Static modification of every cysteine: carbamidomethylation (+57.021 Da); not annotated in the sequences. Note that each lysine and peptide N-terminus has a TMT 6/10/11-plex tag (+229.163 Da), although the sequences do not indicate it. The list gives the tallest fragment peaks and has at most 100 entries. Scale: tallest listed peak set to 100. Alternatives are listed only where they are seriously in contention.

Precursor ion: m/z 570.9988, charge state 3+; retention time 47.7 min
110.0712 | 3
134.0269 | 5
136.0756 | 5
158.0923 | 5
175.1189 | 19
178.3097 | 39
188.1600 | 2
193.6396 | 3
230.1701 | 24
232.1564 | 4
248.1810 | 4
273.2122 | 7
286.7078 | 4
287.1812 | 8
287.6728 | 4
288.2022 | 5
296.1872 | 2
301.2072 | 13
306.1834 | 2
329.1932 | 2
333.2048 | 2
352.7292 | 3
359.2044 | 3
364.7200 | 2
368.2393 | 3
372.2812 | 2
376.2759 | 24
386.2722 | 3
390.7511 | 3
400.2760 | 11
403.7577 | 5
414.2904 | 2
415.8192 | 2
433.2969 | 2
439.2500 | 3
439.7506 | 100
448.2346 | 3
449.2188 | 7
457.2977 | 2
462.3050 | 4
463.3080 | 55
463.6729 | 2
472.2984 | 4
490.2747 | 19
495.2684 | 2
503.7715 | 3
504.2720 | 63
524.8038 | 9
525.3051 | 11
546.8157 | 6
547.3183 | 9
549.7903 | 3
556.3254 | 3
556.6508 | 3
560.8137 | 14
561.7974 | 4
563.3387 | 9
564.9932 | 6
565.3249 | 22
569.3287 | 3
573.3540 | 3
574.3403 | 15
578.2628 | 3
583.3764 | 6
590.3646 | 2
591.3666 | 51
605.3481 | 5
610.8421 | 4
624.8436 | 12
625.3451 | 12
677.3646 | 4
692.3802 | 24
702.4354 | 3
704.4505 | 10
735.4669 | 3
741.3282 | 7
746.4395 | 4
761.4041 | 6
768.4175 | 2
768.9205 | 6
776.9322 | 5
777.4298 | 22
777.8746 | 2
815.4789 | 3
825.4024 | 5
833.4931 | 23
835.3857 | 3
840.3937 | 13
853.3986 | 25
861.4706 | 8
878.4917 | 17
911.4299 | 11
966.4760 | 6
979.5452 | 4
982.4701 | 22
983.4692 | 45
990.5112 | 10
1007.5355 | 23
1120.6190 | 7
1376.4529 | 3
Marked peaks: y1 (376.2759) | y2 (463.3080) | y2(2+) (232.1564) | y3 (591.3666) | y3(2+) (296.1872) | y4 (704.4505) | y4(2+) (352.7292) | y5 (833.4931) | b1 (386.2722) | b1(2+) (193.6396) | b5 (878.4917) | b5(2+) (439.7506) | b6 (1007.5355) | b6(2+) (504.2720) | b7 (1120.6190) | b7(2+) (560.8137) | b8(2+) (624.8436) | y3-H2O (573.3540) | y3-NH3 (574.3403) | y3-H2O(2+) (287.1812) | y3-NH3(2+) (287.6728) | y5-H2O (815.4789) | b3-NH3 (583.3764) | b4-NH3 (746.4395) | b5-NH3 (861.4706) | b6-NH3 (990.5112) | b6-H2O(2+) (495.2684) | a6 (979.5452) | precursor-H2O(3+) (564.9932) | precursor-NH3(3+) (565.3249) | Y immonium (136.0756) | cleaved tag (230.1701) | b8(2+) isotope (625.3451)
Call: RLTYDEIQSK
Certainty: confident
Lower-ranked matches: none close
PTMs: only the fixed ones
Elemental formula: C70[13C]8H129N17[15N]2O23
Calculated mass: 1709.9718 Da
Cleavages seen: 6 of 9
Precursor neutral mass: 1709.975 Da

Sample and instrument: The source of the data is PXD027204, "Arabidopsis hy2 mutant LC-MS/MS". The sample was obtained from Arabidopsis thaliana. Sample details: strain: Col-4; material: seedlings; genotype: wild type; medium: half-strength Murashige and Skoog, 1% sucrose, agar; fraction: 5. Proteolysis: trypsin. Peptides were fragmented with HCD and the spectra were recorded on Orbitrap Fusion Lumos.